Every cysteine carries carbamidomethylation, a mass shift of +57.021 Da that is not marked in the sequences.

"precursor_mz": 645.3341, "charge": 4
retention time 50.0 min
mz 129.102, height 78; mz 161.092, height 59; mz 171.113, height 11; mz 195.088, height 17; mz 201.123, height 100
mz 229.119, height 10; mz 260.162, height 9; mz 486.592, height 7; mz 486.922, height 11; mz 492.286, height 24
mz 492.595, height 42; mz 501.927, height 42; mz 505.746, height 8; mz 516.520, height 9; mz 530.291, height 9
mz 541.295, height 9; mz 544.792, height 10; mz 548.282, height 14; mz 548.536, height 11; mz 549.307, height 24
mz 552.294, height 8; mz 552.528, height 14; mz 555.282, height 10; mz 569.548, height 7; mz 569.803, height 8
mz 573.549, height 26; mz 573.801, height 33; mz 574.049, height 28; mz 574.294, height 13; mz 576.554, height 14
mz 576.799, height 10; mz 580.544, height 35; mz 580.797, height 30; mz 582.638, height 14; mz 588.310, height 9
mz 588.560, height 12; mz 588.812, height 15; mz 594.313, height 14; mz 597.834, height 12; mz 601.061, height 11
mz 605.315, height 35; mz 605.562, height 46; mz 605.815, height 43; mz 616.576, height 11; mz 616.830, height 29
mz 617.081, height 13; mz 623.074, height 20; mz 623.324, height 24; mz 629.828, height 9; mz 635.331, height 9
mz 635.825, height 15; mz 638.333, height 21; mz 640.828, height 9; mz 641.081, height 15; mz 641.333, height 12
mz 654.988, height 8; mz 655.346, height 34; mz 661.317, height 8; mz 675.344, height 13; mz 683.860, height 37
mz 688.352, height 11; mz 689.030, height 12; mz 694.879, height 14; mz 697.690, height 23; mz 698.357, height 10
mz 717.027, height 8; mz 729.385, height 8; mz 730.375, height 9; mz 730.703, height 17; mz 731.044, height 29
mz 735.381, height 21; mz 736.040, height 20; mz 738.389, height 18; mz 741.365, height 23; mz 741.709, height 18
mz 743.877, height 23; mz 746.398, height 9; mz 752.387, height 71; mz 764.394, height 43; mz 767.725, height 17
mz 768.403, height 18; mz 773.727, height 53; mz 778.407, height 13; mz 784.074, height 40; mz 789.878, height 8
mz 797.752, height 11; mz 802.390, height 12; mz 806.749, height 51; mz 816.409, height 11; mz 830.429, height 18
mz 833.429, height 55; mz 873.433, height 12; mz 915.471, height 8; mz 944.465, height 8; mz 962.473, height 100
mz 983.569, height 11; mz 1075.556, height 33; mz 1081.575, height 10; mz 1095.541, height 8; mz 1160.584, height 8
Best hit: DIKNKRLDNPN[Deamidated]GHIESCRGIVAA
Match probability: 0.98
Other contenders: n/a
PTMs: deamidation on N11 | Calculated monoisotopic mass: 2577.3082 Da | Precursor mass error: -0.3 ppm | Explained intensity: 51% | Cleavages seen: 16 of 22 | Source protein: Protein 4.1 homolog isoform X1 (LOC113494423, A0A7E5VJS5) | Taxon: Trichoplusia ni | Observed mass: 2577.307 Da
Matched peaks: 161.092 = y2+ | 171.113 = internal GI | 195.088 = internal GH | 201.123 = a2+ | 229.119 = b2+ | 260.162 = y3+ | 492.286 = b8++ | 501.927 = b13+++ | 549.307 = b9++ | 582.638 = b15+++ | 588.310 = y21++++ | 588.560 = y21++++ isotope | 588.812 = y21++++ 2nd isotope | 597.834 = b10++ | 616.576 = y22++++ | 616.830 = y22++++ isotope | 617.081 = y22++++ 2nd isotope | 635.331 = y12++ | 640.828 = parent-H2O++++ | 641.081 = parent-NH3++++ | 641.333 = parent-NH3++++ isotope | 655.346 = b11++ | 675.344 = b12-NH3++ | 683.860 = b12++ | 717.027 = b18+++ | 736.040 = b19+++ | 741.365 = y14++ | 743.877 = b13-NH3++ | 746.398 = y7+ | 752.387 = b13++ | 773.727 = b20+++ | 784.074 = y21+++ | 789.878 = y15-NH3++ | 806.749 = b21+++ | 816.409 = y8-NH3+ | 830.429 = b22+++ | 833.429 = y8+ | 944.465 = y9-H2O+ | 962.473 = y9+ | 983.569 = b8+ | 1075.556 = y10+

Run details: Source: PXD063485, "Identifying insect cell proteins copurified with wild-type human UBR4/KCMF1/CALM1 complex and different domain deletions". organism=Trichoplusia ni. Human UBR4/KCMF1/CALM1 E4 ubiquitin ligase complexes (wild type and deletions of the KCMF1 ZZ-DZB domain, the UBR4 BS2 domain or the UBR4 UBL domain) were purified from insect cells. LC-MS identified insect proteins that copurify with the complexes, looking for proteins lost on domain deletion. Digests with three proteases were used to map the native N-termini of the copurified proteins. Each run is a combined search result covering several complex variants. The enzyme used for digestion was Asp-N. Fragmentation: HCD; instrument: Orbitrap Exploris 480.